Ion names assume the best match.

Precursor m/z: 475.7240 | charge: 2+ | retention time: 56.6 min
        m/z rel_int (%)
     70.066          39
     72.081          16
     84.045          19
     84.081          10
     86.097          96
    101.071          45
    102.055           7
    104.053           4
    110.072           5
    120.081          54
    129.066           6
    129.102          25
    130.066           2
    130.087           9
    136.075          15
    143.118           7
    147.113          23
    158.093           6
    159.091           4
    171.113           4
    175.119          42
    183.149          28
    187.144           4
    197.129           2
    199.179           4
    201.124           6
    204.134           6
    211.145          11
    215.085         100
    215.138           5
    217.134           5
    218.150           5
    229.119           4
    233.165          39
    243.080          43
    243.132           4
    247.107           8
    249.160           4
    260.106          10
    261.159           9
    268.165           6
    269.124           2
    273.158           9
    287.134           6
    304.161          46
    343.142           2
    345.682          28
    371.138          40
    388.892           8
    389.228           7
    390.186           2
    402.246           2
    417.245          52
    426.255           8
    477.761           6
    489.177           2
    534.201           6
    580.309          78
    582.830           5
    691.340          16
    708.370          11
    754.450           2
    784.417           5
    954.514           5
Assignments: 175.119 y1, 304.161 y2, 417.245 y3, 580.309 y4, 708.370 y5, 243.080 b2, 371.138 b3, 534.201 b4, 158.093 y1-NH3, 287.134 y2-NH3, 691.340 y5-NH3, 345.682 y5-H2O^2, 215.085 a2, 343.142 a3, 215.138 LE-CO internal, 243.132 LE internal, 72.081 immonium V, 84.045 immonium E-H2O, 86.097 immonium L/I, 101.071 immonium Q, 102.055 immonium E, 136.075 immonium Y
What it could be:
1) C[Pyro-carbamidomethyl]VQYLER (confidence 75%)
Neutral mass: 949.433 Da

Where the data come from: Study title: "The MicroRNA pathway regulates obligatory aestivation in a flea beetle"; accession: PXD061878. This one is from Psylliodes chrysocephalus. Sample conditions: material: whole body, adult females (pool of 4). Enzyme: trypsin. For these measurements the instrument was Q Exactive and fragmentation was done by HCD.